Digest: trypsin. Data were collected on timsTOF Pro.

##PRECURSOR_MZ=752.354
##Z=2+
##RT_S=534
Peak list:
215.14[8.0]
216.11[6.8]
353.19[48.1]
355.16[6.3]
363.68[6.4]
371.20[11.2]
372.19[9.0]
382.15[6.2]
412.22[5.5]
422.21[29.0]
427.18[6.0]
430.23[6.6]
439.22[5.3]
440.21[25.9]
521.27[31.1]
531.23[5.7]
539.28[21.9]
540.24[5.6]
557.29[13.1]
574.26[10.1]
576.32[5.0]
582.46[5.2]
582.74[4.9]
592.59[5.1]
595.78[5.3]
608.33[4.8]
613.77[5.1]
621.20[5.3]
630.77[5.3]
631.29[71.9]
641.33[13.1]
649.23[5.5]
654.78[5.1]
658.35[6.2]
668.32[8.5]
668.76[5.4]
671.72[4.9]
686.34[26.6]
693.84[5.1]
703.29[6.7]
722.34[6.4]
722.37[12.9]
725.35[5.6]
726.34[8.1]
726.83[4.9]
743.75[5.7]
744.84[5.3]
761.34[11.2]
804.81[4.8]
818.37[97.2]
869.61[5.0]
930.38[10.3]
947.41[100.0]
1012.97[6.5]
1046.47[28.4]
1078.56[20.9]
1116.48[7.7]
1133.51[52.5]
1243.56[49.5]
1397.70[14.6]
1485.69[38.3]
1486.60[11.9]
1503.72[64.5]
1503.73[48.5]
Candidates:
* ELQSVEGEGGQENK | very strong, 99%
Mods: none | Molecular formula: C60H98N18O27 | Calculated mass: 1502.6849 Da | Share of listed intensity explained: 57% | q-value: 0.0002 | Observed mass: 1502.693 Da
Fragment ions: 947.41 y9 | 818.37 y8 | 631.29 y12 2+ | 1133.51 y11 | 1243.56 b12 | 353.19 b3-H2O | 1046.47 y10 | 686.34 b6 | 440.21 b4-H2O | 539.28 b5-H2O | 557.29 b5 | 371.20 b3 | 761.34 y7 | 930.38 y9-NH3 | 372.19 y3-H2O | 668.32 b6-H2O | 726.34 b7-NH3 | 215.14 a2 | 1116.48 y11-NH3 | 658.35 a6 | 725.35 b7-H2O